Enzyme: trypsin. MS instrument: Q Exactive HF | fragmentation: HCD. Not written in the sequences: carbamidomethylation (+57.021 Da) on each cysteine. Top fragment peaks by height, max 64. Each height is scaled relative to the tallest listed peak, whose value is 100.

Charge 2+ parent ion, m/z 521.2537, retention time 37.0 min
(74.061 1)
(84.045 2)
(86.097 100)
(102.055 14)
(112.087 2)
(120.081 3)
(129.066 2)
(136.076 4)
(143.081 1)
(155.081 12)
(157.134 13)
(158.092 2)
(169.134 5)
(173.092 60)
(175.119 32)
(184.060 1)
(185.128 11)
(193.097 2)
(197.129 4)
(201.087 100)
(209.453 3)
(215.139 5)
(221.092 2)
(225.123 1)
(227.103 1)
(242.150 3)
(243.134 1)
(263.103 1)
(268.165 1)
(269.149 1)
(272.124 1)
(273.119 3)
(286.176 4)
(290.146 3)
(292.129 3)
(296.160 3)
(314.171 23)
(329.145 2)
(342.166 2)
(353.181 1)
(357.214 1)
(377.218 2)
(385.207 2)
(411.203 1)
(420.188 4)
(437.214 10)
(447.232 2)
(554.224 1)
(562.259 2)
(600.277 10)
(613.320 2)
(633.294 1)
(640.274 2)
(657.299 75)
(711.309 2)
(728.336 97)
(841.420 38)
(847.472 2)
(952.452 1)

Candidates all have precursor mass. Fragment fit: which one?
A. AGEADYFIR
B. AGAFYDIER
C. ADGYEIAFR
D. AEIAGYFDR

The peptide is AEIAGYFDR (D). The matched b and y ions number 3 for A, 2 for B, 1 for C and 10 for D.

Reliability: 0.99
Peaks accounted for: 175.119 y1; 290.146 y2; 437.214 y3; 600.277 y4; 657.299 y5; 728.336 y6; 841.420 y7; 201.087 b2; 314.171 b3; 385.207 b4; 158.092 y1-NH3; 273.119 y2-NH3; 420.188 y3-NH3; 292.129 y4-NH3(2+); 640.274 y5-NH3; 711.309 y6-NH3; 952.452 y8-H2O; 296.160 b3-H2O; 173.092 a2; 286.176 a3; 357.214 a4; 129.066 int(AG); 157.134 int(IA-CO); 185.128 int(IA); 193.097 int(GY-CO); 215.139 int(EI-CO); 221.092 int(GY); 225.123 int(EI-H2O); 242.150 int(IAG); 243.134 int(EI); 263.103 int(FD); 84.045 immonium E-H2O; 86.097 immonium L/I; 102.055 immonium E; 112.087 immonium R-NH3; 120.081 immonium F; 136.076 immonium Y